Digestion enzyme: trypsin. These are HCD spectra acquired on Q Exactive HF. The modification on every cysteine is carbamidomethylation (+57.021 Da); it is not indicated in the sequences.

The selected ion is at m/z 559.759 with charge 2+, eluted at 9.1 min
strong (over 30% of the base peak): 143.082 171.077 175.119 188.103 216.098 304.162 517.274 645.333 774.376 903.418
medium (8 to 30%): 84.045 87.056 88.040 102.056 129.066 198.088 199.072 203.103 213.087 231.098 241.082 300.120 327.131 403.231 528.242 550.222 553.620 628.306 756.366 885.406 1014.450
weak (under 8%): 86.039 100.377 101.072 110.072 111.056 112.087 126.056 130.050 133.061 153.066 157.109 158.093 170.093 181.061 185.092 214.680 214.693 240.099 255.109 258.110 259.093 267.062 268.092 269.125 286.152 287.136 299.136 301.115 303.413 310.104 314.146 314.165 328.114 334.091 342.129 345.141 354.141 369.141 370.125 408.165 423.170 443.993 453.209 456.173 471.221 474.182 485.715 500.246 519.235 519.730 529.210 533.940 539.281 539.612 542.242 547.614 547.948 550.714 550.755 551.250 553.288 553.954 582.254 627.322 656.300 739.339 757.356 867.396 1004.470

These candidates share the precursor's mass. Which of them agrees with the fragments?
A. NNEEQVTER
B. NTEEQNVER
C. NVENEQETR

Selected: B, NTEEQNVER. Matched b and y ions per candidate: 3 for A, 11 for B and 3 for C.

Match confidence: 0.99
Assignments:
imm(E-H2O)	84.045
a1	87.056
imm(Q)	101.072
imm(E)	102.056
imm(R-NH3)	112.087
y1-H2O	157.109
y1-NH3	158.093
y1	175.119
a2	188.103
b2-H2O	198.088
b2-NH3	199.072
TE-CO internal	203.103
TE-H2O internal	213.087
b2	216.098
TE internal	231.098
EQ-H2O internal	240.099
EE-H2O internal	241.082
EQ internal	258.110
EE internal	259.093
y2-H2O	286.152
y2-NH3	287.136
y2	304.162
y5-H2O²⁺	314.165
b3-H2O	327.131
b3-NH3	328.114
b3	345.141
y3	403.231
b4-H2O	456.173
EQNV internal	471.221
b4	474.182
y4-NH3	500.246
y4	517.274
p-H2O²⁺	550.755
p-NH3²⁺	551.250
y5-H2O	627.322
y5-NH3	628.306
y5	645.333
y6-H2O	756.366
y6-NH3	757.356
y6	774.376
y7-H2O	885.406
y7	903.418
y8	1004.470